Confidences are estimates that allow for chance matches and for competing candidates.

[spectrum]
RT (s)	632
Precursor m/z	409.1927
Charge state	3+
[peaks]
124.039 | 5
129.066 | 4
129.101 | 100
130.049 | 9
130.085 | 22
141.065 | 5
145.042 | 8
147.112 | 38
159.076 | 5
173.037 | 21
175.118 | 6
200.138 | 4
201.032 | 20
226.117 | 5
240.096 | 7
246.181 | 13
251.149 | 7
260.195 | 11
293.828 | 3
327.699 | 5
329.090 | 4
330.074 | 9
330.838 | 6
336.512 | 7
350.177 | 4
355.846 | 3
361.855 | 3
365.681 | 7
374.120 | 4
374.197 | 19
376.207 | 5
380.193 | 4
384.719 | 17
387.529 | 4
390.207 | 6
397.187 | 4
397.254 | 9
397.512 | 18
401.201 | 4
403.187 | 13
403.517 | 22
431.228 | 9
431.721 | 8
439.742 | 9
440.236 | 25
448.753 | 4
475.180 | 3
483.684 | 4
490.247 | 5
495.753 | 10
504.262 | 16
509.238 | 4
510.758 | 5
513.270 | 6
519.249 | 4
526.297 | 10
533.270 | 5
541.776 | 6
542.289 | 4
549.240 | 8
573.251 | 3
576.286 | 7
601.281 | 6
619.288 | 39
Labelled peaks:
ion	m/z
y1-H2O	129.101
y1-NH3	130.085
y1	147.112
a2	173.037
b2	201.032
internal HL	251.149
y2	260.195
y5^2	327.699
b3	330.074
y6-NH3^2	376.207
internal EHL	380.193
y6^2	384.719
y3	397.254
precursor-H2O^3	403.187
precursor-NH3^3	403.517
y7-H2O^2	439.742
y7-NH3^2	440.236
y7^2	448.753
b8-NH3^2	475.180
b8^2	483.684
y8-H2O^2	504.262
y8^2	513.270
y4	526.297
y9-NH3^2	533.270
y9^2	541.776
Candidates, best first: {"C(+39.99)GEQNKEHLK": "very likely, 90%"}
Mass error: +0.4 ppm; Matched intensity: 58%; Cleavages seen: 9 of 9; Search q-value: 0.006; Measured neutral mass: 1224.556 Da

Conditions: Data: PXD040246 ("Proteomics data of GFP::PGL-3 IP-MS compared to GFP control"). The origin of the sample is Caenorhabditis elegans. Experimental condition: material: embryos; treatment: heat stress (26 °C); extract: GFP-Trap immunoprecipitation. Enzymatic digestion was performed using trypsin. Mass spectrometer Orbitrap Exploris 480, fragmentation HCD.